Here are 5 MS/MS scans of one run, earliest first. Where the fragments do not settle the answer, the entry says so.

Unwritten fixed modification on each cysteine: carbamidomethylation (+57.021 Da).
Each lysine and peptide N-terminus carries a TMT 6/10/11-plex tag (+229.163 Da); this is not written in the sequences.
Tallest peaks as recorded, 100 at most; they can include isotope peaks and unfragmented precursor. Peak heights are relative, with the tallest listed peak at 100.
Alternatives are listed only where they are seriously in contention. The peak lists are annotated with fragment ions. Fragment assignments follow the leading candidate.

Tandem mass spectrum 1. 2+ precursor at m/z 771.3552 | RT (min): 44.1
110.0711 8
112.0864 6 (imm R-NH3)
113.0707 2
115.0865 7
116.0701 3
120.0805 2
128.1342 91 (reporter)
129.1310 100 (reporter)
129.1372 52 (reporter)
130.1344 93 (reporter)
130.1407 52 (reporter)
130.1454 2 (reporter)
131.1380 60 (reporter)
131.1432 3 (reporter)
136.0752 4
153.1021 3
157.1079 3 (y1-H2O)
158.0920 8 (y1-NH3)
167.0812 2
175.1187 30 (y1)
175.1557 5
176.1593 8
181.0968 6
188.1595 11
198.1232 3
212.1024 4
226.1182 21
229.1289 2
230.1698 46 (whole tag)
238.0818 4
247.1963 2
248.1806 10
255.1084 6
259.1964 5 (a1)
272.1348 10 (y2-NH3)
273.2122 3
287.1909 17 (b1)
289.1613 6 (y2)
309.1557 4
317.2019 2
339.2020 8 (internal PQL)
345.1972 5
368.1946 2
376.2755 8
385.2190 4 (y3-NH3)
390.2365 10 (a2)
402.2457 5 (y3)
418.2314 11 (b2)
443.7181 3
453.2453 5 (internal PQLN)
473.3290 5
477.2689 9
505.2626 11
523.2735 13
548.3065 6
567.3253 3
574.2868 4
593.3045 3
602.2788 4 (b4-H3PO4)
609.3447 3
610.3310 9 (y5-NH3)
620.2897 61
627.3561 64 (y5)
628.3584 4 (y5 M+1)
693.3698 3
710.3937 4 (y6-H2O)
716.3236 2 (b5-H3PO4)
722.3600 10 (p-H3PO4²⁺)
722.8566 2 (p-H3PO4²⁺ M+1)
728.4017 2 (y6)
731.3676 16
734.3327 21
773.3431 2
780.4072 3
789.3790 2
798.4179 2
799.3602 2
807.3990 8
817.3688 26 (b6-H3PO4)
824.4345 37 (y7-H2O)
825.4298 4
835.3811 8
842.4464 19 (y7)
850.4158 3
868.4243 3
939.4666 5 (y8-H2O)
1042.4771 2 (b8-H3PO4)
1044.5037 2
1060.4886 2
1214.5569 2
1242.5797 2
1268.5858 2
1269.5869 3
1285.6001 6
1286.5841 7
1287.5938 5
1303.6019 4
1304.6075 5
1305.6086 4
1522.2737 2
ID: GMS[Phospho]N[Deamidated]NTPQLNR (confidence 90%)
Bond coverage: 8 of 10
Species: Homo sapiens
Measured neutral mass: 1540.696 Da

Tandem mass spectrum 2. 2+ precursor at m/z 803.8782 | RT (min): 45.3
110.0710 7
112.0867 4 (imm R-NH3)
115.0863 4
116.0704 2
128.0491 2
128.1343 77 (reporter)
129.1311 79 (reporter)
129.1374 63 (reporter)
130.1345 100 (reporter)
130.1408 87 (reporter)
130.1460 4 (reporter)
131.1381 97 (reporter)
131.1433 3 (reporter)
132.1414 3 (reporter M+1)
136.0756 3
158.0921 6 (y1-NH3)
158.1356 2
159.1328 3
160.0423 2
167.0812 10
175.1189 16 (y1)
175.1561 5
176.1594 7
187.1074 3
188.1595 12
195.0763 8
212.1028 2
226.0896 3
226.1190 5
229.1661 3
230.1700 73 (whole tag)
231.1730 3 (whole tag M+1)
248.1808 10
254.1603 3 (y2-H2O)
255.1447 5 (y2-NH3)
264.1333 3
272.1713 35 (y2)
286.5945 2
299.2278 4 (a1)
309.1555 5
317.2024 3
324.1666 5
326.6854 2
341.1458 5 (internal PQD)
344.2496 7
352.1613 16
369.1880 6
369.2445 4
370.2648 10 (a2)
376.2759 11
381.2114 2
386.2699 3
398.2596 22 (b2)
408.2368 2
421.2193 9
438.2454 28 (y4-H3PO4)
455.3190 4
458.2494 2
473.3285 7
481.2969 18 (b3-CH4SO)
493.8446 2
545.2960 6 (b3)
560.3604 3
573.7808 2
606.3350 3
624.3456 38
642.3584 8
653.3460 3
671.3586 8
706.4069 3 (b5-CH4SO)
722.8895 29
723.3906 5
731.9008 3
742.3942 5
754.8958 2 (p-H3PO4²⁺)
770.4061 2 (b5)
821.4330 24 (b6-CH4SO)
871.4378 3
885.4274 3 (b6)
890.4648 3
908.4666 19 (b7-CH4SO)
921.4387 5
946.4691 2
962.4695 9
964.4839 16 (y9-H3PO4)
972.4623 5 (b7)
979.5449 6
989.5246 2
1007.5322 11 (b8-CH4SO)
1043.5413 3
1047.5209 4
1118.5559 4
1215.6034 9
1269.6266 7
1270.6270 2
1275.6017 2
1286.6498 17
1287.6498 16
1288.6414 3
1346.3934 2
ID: PAM[Oxidation]PQDSVPS[Phospho]PR (confidence 99%)
Bond coverage: 7 of 11
Species: Homo sapiens
Measured neutral mass: 1605.742 Da

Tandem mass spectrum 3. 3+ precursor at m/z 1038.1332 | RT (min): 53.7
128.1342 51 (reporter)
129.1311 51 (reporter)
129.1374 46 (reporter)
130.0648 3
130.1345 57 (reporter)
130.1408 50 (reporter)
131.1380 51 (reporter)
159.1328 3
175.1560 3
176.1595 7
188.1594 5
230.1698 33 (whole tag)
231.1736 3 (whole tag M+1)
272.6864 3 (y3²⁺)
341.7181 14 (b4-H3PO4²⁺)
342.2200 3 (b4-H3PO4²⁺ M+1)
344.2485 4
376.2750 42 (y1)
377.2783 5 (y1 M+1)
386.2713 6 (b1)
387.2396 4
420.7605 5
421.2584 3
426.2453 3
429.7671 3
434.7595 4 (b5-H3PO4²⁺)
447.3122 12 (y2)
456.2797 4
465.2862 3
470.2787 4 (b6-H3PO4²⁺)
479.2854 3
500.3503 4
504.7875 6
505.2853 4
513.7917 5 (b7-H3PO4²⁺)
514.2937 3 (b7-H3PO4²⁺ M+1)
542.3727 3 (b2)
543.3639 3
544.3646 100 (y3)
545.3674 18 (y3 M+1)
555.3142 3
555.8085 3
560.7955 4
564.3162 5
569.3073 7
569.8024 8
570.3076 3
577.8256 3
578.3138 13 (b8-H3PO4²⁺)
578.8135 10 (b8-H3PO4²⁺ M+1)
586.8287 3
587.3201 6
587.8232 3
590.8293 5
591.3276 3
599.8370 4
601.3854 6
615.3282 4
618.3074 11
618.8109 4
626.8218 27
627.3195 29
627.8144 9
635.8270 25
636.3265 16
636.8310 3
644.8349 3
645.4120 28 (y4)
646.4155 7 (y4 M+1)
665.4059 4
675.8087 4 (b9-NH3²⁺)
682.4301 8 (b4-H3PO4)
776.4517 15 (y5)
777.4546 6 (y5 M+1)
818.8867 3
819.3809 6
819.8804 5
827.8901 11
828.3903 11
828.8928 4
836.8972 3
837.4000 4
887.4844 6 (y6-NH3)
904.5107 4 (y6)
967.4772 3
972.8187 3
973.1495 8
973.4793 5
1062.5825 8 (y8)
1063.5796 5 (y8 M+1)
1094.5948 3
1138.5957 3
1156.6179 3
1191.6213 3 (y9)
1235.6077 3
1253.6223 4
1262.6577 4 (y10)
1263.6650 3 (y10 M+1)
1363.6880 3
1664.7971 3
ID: RRAS[Phospho]WASENGET[Phospho]DAEGTQMTPAK at M+1 (confidence 85%); RRAS[Phospho]WAS[Phospho]ENGETDAEGTQMTPAK at M+1 (confidence 15%)
Bond coverage: 11 of 22
Species: Homo sapiens
Measured neutral mass: 3111.378 Da (M+1 peak)

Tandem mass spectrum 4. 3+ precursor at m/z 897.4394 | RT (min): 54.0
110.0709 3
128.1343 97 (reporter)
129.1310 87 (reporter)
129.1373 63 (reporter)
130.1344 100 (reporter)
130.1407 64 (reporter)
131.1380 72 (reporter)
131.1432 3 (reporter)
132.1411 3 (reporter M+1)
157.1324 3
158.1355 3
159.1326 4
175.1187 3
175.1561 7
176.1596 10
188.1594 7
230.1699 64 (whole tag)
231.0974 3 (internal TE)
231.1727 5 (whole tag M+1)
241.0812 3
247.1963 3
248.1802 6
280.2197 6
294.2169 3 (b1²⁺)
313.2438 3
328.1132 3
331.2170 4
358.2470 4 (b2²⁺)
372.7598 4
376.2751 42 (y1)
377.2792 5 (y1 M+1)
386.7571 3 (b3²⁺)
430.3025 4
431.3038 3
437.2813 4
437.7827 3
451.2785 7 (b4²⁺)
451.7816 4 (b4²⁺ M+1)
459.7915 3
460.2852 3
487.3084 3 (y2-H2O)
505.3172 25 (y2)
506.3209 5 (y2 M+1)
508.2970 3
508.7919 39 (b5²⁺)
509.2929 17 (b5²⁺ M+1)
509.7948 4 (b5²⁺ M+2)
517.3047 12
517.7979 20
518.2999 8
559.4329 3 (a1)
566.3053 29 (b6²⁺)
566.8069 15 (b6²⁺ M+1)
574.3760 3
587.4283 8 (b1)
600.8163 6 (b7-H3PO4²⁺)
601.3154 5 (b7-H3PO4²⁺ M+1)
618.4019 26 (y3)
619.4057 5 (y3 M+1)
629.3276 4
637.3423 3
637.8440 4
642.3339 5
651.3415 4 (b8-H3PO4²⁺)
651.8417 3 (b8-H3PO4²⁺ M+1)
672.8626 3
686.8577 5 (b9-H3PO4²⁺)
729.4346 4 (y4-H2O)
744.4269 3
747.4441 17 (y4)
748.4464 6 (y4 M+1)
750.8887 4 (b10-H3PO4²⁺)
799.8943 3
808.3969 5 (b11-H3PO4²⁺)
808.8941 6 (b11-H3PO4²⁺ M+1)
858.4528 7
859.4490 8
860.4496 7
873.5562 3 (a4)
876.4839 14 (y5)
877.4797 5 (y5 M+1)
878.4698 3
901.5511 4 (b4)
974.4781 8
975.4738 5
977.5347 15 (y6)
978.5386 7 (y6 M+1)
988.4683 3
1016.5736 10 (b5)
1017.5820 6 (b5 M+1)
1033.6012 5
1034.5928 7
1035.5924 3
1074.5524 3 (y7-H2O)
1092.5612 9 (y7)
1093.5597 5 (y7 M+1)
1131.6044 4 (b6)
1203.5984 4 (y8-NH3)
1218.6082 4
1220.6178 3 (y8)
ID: KQGEDN[Deamidated]S[Phospho]TAQDTEELEK (confidence 90%)
Bond coverage: 14 of 16
Species: Homo sapiens
Measured neutral mass: 2689.296 Da

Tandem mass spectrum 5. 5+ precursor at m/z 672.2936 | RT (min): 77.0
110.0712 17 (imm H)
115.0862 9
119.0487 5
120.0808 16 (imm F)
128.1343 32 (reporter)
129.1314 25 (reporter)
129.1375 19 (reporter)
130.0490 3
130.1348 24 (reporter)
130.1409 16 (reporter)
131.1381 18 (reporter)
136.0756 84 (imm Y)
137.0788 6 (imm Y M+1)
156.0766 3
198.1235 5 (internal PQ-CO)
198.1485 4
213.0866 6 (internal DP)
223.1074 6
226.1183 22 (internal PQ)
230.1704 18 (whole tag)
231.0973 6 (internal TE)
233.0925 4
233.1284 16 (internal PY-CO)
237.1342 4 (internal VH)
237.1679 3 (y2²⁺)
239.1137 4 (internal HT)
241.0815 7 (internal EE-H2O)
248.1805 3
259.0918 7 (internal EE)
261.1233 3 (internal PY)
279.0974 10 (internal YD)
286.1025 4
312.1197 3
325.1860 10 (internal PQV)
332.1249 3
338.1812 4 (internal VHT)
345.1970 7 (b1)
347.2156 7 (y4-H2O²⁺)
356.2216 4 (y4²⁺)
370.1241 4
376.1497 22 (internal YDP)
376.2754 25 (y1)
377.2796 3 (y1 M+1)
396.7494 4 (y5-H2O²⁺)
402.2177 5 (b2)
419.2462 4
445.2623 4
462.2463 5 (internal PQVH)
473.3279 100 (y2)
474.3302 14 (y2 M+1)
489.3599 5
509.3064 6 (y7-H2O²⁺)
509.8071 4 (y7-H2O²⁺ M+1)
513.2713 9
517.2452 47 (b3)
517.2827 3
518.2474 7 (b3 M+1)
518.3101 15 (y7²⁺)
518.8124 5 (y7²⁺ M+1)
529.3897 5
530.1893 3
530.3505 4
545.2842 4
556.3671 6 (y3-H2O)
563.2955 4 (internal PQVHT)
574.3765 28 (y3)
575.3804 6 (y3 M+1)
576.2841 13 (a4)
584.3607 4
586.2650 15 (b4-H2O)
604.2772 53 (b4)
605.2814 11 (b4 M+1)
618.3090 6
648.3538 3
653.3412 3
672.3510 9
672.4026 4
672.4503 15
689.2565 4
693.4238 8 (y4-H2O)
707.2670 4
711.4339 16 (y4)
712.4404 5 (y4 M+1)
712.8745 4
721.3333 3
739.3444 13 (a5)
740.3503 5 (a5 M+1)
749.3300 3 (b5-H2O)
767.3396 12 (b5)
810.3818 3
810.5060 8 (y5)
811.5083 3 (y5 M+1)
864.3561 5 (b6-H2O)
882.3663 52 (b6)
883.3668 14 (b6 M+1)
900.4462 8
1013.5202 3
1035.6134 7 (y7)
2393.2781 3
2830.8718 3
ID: DGDSYDPYDFS[Phospho]DTEEEM[Oxidation]PQVHTPK at M+1 (confidence 50%); DGDSYDPYDFSDT[Phospho]EEEM[Oxidation]PQVHTPK at M+1 (confidence 25%); DGDSYDPY[Phospho]DFSDTEEEM[Oxidation]PQVHTPK at M+1 (confidence 20%)
Species: Homo sapiens
Measured neutral mass: 3356.432 Da (M+1 peak)

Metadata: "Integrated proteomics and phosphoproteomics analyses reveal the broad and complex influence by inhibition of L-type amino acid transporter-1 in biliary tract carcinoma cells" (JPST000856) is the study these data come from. The sample was obtained from Homo sapiens. The digestion used trypsin. Tandem mass spectra were obtained on Q Exactive.